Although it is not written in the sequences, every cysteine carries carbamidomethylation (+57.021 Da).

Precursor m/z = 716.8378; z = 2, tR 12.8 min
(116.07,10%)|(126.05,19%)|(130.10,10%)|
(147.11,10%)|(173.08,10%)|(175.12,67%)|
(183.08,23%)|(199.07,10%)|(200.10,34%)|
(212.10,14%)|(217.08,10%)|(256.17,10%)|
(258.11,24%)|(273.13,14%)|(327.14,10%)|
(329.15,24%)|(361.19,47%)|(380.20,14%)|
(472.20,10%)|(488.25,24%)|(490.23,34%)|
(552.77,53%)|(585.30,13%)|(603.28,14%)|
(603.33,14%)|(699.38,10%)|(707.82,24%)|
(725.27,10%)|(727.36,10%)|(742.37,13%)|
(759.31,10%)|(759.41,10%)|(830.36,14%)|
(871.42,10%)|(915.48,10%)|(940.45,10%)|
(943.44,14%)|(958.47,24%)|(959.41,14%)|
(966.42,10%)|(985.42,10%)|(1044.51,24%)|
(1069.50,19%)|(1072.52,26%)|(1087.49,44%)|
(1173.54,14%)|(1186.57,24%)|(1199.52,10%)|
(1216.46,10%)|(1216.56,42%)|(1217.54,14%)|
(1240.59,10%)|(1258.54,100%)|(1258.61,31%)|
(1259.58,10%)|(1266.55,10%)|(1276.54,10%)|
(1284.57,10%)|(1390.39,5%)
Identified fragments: 175.12: y1 +R, 361.19: y3 +AD, 490.23: y4 +E, 759.41: y6 +RL, 380.20: y6^2+, 488.25: y8^2+ +SE, 552.77: y9^2+ +E, 200.10: b2 +AQ, 329.15: b3 +E, 830.36: b7, 943.44: b8 +L, 1258.54: b11 +EAD, 585.30: y5-H2O, 742.37: y6-NH3, 871.42: y7-NH3, 958.47: y8-NH3, 1087.49: y9-NH3, 1216.56: y10-NH3, 183.08: b2-NH3, 707.82: precursor-H2O^2+
Call: AQEESERLEADR
How sure: near certain
PTMs: none; Calculated mass: 1431.6590 Da; Precursor mass error: +1.4 ppm; Bonds covered: 8 of 11; Source protein: Ezrin (EZR, Q8HZQ5); Residues: 382-393; Protein's organism: Oryctolagus cuniculus; Neutral mass: 1431.661 Da

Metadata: Sample origin: Oryctolagus cuniculus cuniculus. Sample conditions: strain: paternal line R; material: spermatozoa. Protease: trypsin. Mass spectrometer: TripleTOF 5600.